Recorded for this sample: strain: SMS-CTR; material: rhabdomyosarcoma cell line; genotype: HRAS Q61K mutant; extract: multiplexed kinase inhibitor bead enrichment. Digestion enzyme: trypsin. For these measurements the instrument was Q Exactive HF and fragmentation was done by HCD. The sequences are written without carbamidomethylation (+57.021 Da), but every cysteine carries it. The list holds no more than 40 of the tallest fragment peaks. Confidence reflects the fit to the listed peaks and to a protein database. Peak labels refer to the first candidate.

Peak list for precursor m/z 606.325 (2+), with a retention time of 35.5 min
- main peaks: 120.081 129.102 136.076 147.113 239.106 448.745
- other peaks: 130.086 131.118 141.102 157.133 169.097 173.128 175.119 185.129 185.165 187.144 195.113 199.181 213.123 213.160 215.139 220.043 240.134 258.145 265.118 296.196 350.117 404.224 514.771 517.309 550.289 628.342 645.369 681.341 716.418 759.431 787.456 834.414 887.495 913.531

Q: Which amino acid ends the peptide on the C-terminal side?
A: Lysine (K)

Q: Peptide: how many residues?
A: Peptide length = 11 residues.

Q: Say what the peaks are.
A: 129.102 (y1-18), 130.086 (y1-17), 147.113 (y1), 157.133 (a2), 185.129 (b2), 258.145 (y2-18), 448.745 (y8^2+), 681.341 (b6), 759.431 (y7)

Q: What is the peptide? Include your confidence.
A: IAMHDIIAAEK - 99%

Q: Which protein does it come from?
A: DNA-dependent protein kinase catalytic subunit (PRKDC, P78527), residues 1301 to 1311.

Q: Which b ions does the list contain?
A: b2 and b6.